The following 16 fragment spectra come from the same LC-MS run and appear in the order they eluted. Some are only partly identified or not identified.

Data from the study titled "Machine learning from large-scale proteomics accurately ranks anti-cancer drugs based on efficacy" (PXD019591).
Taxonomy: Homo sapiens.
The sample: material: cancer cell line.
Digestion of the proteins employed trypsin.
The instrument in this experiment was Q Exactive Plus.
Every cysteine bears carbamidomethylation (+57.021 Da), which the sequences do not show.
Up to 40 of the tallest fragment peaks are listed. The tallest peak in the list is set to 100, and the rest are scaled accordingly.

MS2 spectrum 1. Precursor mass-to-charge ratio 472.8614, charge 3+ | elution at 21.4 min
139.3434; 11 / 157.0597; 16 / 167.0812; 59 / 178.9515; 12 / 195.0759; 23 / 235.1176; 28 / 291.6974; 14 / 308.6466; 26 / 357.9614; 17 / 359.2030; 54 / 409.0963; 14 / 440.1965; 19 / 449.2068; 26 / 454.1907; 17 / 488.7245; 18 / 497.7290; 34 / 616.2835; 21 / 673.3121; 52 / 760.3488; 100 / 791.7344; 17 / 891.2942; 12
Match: SS(+79.97)PAPHSGPCPSR
Probability correct: 80%
Could also be: S(+79.97)SPAPHSGPCPSR (prob. 20%)
The site of the modification is ambiguous.
Peak identities (first sequence): 157.0597 (b2-H3PO4), 235.1176 (internal-PH), 308.6466 (y5(2+)), 359.2030 (y3), 440.1965 (precursor-H3PO4(3+)), 449.2068 (y8(2+)), 488.7245 (y9-H2O(2+)), 497.7290 (y9(2+)), 616.2835 (y5), 673.3121 (y6), 760.3488 (y7)

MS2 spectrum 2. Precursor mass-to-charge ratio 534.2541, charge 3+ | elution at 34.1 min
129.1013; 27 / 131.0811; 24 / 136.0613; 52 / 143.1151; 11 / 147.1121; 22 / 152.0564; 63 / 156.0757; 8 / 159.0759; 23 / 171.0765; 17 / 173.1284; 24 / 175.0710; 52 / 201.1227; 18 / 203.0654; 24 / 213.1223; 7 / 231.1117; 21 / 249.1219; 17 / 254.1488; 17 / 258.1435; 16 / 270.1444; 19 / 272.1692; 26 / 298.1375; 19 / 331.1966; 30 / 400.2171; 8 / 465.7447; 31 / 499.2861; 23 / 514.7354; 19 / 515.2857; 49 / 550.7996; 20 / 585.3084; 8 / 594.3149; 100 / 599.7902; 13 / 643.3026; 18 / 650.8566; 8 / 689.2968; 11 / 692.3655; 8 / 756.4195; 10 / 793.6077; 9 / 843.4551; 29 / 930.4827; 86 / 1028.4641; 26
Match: DSISAVSSEKVS(+79.97)PSK
Probability correct: 98%
Peak identities: 129.1013 (y1-H2O), 131.0811 (internal-SA-CO), 147.1121 (y1), 159.0759 (internal-SA), 173.1284 (internal-SI-CO), 175.0710 (a2), 201.1227 (internal-SI), 203.0654 (b2), 258.1435 (internal-EK), 298.1375 (b3-H2O), 331.1966 (y3), 400.2171 (y4-H3PO4), 465.7447 (y9-H3PO4(2+)), 499.2861 (y5-H3PO4), 514.7354 (y9(2+)), 515.2857 (y10-H3PO4(2+)), 550.7996 (y11-H3PO4(2+)), 594.3149 (y12-H3PO4(2+)), 599.7902 (y11(2+)), 643.3026 (y12(2+)), 650.8566 (y13-H3PO4(2+)), 756.4195 (y7-H3PO4), 843.4551 (y8-H3PO4), 930.4827 (y9-H3PO4), 1028.4641 (y9)

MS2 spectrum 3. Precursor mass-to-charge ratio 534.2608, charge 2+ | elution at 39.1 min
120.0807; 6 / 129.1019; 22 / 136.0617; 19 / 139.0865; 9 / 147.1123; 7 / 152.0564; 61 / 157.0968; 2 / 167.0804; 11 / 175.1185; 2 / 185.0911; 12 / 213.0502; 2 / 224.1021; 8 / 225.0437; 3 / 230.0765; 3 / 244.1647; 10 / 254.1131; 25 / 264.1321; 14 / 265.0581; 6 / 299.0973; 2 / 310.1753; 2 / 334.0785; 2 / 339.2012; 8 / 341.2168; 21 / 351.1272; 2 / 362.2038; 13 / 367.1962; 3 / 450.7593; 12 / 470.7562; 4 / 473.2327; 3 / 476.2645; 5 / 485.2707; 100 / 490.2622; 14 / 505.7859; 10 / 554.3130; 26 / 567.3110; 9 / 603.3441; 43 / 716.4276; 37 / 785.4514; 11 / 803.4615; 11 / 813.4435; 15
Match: S(+79.97)PSLLQSGAK
Probability correct: 99%
Peak identities: 129.1019 (y1-H2O), 147.1123 (y1), 157.0968 (internal-PS-CO), 167.0804 (b2-H3PO4), 185.0911 (internal-PS), 254.1131 (b3-H3PO4), 265.0581 (b2), 334.0785 (b3-H2O), 362.2038 (y4), 367.1962 (b4-H3PO4), 450.7593 (y9(2+)), 473.2327 (y5-NH3), 485.2707 (precursor-H3PO4(2+)), 490.2622 (y5), 603.3441 (y6), 716.4276 (y7), 785.4514 (y8-H2O), 803.4615 (y8)

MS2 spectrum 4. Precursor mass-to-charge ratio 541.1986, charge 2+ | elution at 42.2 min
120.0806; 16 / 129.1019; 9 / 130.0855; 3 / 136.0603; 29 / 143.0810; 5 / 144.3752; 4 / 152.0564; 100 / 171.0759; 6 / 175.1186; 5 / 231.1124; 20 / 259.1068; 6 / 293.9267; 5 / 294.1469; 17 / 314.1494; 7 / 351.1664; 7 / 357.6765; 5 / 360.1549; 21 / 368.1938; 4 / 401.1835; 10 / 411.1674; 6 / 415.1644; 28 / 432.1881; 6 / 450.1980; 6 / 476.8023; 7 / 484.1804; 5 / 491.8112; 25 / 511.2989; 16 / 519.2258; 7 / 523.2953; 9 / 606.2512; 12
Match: (-17.03)-QFTSSSS(+79.97)M(+15.99)K
Probability correct: 40%
Could also be: (-17.03)-QFTSSS(+79.97)SM(+15.99)K (prob. 25%); (-17.03)-QFTS(+79.97)SSSM(+15.99)K (prob. 15%); (-17.03)-QFTSS(+79.97)SSM(+15.99)K (prob. 10%)
The site of the modification is ambiguous.
Peak identities (first sequence): 120.0806 (immonium F), 129.1019 (y1-H2O), 130.0855 (y1-NH3), 231.1124 (a2), 259.1068 (b2), 294.1469 (y2), 360.1549 (b3), 450.1980 (y4-H3PO4), 484.1804 (y4-CH4SO)

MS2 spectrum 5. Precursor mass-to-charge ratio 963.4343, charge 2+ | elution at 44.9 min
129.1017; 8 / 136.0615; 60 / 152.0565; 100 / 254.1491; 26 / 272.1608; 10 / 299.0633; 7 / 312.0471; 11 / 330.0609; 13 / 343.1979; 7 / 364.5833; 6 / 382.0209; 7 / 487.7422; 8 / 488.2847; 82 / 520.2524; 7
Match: ASIANSDGPTAGSQT(+79.97)PPFK
Probability correct: 30%
Could also be: ASIANSDGPTAGS(+79.97)QTPPFK (prob. 15%); ASIANSDGPT(+79.97)AGSQTPPFK (prob. 5%); ASIANS(+79.97)DGPTAGSQTPPFK (prob. 5%)
The site of the modification is ambiguous.
Peak identities (first sequence): 129.1017 (y1-H2O), 254.1491 (b3-H2O), 272.1608 (b3), 343.1979 (b4), 488.2847 (y4)

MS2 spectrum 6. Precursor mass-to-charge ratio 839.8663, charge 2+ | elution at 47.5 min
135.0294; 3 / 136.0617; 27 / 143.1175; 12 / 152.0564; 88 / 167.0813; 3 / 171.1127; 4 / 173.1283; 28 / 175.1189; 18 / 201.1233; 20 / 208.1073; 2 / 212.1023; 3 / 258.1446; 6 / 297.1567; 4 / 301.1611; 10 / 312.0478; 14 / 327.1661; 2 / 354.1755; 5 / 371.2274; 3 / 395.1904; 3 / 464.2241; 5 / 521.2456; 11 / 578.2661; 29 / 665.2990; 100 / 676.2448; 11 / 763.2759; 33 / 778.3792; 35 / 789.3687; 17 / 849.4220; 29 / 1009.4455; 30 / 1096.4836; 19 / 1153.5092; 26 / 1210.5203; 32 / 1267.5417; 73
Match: ISIGGGSCAISGGYGS(+79.97)R
Probability correct: 99%
Peak identities: 143.1175 (internal-IG-CO), 171.1127 (internal-IG), 173.1283 (a2), 175.1189 (y1), 201.1233 (b2), 258.1446 (internal-SIG), 301.1611 (y3-H3PO4), 371.2274 (b4), 464.2241 (y4-H3PO4), 521.2456 (y5-H3PO4), 578.2661 (y6-H3PO4), 665.2990 (y7-H3PO4), 676.2448 (y6), 763.2759 (y7), 778.3792 (y8-H3PO4), 849.4220 (y9-H3PO4), 1009.4455 (y10-H3PO4), 1096.4836 (y11-H3PO4), 1153.5092 (y12-H3PO4), 1210.5203 (y13-H3PO4), 1267.5417 (y14-H3PO4)

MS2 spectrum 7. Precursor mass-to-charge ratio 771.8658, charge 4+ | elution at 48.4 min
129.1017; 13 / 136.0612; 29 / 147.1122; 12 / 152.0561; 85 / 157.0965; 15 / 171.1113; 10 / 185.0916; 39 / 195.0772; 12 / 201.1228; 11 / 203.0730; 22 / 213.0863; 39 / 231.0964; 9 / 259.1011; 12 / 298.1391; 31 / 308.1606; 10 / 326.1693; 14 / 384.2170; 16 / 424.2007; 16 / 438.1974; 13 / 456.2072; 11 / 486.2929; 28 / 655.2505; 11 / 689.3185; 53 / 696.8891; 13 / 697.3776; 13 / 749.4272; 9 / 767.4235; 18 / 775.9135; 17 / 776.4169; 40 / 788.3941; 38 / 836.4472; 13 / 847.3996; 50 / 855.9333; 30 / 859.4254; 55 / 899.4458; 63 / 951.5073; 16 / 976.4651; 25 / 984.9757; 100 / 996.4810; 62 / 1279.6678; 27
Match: no reliable match

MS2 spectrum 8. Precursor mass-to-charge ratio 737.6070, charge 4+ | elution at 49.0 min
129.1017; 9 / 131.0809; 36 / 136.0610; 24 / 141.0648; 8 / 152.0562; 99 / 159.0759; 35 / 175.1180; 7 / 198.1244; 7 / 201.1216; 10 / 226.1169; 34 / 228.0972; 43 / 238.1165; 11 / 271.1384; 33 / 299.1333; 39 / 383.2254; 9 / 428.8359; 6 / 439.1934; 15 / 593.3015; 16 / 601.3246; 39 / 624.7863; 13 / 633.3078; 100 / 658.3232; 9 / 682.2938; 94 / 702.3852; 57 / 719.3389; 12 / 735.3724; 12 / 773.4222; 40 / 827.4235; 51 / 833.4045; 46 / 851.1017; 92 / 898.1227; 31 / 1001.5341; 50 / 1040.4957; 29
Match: SAS(+79.97)APTLAETEKETAEHLDLAGASSRPK
Probability correct: 60%
Could also be: SASAPTLAET(+79.97)EKETAEHLDLAGASSRPK (prob. 10%); SASAPTLAETEKET(+79.97)AEHLDLAGASSRPK (prob. 5%); SASAPT(+79.97)LAETEKETAEHLDLAGASSRPK (prob. 5%)
The site of the modification is ambiguous.
Peak identities (first sequence): 129.1017 (y1-H2O), 131.0809 (a2), 141.0648 (b2-H2O), 159.0759 (b2), 228.0972 (b3-H3PO4), 299.1333 (b4-H3PO4), 383.2254 (internal-APTL), 439.1934 (internal-TAEH), 702.3852 (y7), 773.4222 (y8), 851.1017 (y24(3+)), 1001.5341 (y10)

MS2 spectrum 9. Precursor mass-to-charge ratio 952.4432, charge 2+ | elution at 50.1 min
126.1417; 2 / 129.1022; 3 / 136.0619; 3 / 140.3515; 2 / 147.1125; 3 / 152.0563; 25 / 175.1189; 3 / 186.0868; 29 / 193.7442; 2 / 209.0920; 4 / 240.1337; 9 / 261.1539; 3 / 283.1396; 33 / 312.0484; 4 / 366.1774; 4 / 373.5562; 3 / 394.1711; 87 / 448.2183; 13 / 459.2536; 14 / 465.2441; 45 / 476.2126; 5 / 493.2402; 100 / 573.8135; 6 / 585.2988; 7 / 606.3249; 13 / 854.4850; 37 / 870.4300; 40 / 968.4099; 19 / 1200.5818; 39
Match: (-17.03)-QPGQVIGATTPSTGS(+79.97)PTNK
Probability correct: 90%
Peak identities: 129.1022 (y1-H2O), 147.1125 (y1), 186.0868 (internal-GQ), 209.0920 (b2), 261.1539 (y2), 283.1396 (internal-PGQ), 366.1774 (a4), 394.1711 (b4), 459.2536 (y4), 465.2441 (a5), 476.2126 (b5-NH3), 493.2402 (b5), 585.2988 (y6-H3PO4), 606.3249 (b6), 870.4300 (y9-H3PO4), 968.4099 (y9), 1200.5818 (y13-H3PO4)

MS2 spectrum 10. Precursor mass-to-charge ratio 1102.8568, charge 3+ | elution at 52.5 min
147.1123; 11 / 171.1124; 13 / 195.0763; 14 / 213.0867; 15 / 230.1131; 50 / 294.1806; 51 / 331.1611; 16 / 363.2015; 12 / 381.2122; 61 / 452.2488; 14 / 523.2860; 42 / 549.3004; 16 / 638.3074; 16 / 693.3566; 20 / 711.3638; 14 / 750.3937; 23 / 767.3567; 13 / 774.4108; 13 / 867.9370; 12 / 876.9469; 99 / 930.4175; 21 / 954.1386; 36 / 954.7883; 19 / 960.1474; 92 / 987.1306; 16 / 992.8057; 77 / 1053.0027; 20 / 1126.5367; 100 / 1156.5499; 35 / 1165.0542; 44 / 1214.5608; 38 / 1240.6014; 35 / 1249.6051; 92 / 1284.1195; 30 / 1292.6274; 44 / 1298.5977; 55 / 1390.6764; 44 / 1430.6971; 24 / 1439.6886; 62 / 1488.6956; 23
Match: TQTPPVSPAPQPTEERLPSS(+79.97)PVYEDAASFK
Probability correct: 65%
Could also be: TQTPPVSPAPQPTEERLPS(+79.97)SPVYEDAASFK (prob. 15%); TQTPPVSPAPQPT(+79.97)EERLPSSPVYEDAASFK (prob. 10%)
The site of the modification is ambiguous.
Peak identities (first sequence): 147.1123 (y1), 213.0867 (b2-NH3), 230.1131 (b2), 294.1806 (y2), 331.1611 (b3), 363.2015 (y3-H2O), 381.2122 (y3), 452.2488 (y4), 523.2860 (y5), 549.3004 (internal-PPVSPA), 638.3074 (y6), 693.3566 (b7-H2O), 711.3638 (b7), 767.3567 (y7), 930.4175 (y8), 992.8057 (y27(3+)), 1053.0027 (y19-H3PO4(2+)), 1126.5367 (y10), 1214.5608 (y21(2+)), 1249.6051 (y23-H3PO4(2+)), 1298.5977 (y23(2+)), 1488.6956 (y27(2+))

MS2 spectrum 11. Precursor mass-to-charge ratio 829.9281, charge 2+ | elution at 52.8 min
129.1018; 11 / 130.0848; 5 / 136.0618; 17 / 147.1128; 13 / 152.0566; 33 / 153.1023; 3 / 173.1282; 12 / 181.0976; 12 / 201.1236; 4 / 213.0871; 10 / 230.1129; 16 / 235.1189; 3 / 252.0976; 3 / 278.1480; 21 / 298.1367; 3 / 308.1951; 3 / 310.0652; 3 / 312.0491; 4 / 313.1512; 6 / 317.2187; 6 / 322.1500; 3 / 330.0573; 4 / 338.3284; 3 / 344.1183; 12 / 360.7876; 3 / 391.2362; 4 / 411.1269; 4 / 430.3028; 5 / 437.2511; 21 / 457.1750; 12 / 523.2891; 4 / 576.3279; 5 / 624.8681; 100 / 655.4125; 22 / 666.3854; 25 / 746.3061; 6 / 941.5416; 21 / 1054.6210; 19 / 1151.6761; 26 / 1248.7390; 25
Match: TQT(+79.97)PPLGQTPQLGLK
Probability correct: 99%
Peak identities: 129.1018 (y1-H2O), 130.0848 (y1-NH3), 147.1128 (y1), 213.0871 (b2-NH3), 230.1129 (b2), 308.1951 (internal-PPL), 313.1512 (b3-H3PO4), 317.2187 (y3), 411.1269 (b3), 430.3028 (y4), 624.8681 (y12(2+)), 655.4125 (y6), 666.3854 (y13-H3PO4(2+)), 941.5416 (y9), 1054.6210 (y10), 1151.6761 (y11), 1248.7390 (y12)

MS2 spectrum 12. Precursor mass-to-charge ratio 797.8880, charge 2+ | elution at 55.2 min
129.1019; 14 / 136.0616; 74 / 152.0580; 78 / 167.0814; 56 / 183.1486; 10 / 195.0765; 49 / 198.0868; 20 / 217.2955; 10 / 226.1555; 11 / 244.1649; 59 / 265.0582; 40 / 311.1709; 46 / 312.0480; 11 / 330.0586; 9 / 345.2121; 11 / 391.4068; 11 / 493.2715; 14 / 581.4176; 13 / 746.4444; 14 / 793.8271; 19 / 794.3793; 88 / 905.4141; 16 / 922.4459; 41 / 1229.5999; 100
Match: VVPS(+79.97)PLQFCAATPK
Probability correct: 90%
Peak identities: 129.1019 (y1-H2O), 226.1555 (y2-H2O), 244.1649 (y2), 345.2121 (y3), 794.3793 (y7), 905.4141 (y8-NH3), 922.4459 (y8)

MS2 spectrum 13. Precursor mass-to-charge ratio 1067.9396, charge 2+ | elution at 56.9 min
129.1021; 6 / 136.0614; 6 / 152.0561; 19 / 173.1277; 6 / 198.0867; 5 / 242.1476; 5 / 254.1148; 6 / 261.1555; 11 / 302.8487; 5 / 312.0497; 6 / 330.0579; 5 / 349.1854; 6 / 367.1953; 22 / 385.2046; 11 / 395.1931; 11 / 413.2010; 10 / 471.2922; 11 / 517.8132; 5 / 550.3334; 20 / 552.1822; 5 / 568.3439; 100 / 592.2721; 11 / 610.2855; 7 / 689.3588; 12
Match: (-17.03)-QTSIQS(+79.97)PSSYGNSS(+79.97)PPLNK
Probability correct: 40%
Could also be: (-17.03)-QTSIQS(+79.97)PSSYGNS(+79.97)SPPLNK (prob. 5%); (-17.03)-QTSIQS(+79.97)PSS(+79.97)YGNSSPPLNK (prob. 5%); (-17.03)-QTSIQSPSS(+79.97)YGNSS(+79.97)PPLNK (prob. 5%)
The site of the modification is ambiguous.
Peak identities (first sequence): 129.1021 (y1-H2O), 242.1476 (internal-IQ), 261.1555 (y2), 395.1931 (b4-H2O), 413.2010 (b4), 471.2922 (y4), 568.3439 (y5), 610.2855 (b6-H3PO4)

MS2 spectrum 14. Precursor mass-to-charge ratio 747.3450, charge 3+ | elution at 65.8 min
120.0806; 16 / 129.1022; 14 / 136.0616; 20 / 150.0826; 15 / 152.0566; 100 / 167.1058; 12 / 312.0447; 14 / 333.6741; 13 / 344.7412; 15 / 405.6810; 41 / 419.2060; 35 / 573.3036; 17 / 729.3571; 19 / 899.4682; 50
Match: KDEWGLVAPIS(+79.97)PGPLT(+79.97)PM(+15.99)R
Probability correct: 60%
Peak identities: 405.6810 (y6(2+)), 419.2060 (y3), 729.3571 (b6), 899.4682 (b8)

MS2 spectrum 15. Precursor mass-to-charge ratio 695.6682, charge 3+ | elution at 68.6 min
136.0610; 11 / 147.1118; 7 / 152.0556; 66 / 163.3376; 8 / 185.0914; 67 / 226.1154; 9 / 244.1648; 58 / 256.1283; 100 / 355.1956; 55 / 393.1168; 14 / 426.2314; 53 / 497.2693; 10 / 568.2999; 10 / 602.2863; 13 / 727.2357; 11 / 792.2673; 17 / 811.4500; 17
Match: (+42.01)-AAAVAAAGAGEPQS(+79.97)PDELLPK
Probability correct: 99%
Peak identities: 147.1118 (y1), 185.0914 (b2), 226.1154 (internal-PQ), 244.1648 (y2), 256.1283 (b3), 355.1956 (b4), 393.1168 (internal-PQS(+79.97)), 426.2314 (b5), 497.2693 (b6), 568.2999 (b7), 602.2863 (y10(2+)), 811.4500 (y7)

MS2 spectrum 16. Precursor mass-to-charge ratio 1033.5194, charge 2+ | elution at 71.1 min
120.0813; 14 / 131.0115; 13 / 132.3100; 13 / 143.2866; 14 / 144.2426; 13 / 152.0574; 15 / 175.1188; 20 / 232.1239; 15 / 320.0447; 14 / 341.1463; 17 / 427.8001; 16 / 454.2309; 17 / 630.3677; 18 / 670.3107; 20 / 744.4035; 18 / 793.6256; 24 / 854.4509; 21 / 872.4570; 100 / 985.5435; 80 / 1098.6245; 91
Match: LSFS(+79.97)PENILIQNQDIVR
Probability correct: 75%
Could also be: LS(+79.97)FSPENILIQNQDIVR (prob. 10%)
The site of the modification is ambiguous.
Peak identities (first sequence): 120.0813 (immonium F), 175.1188 (y1), 341.1463 (internal-PEN), 454.2309 (internal-PENI), 744.4035 (y6), 854.4509 (y7-H2O), 872.4570 (y7), 985.5435 (y8), 1098.6245 (y9)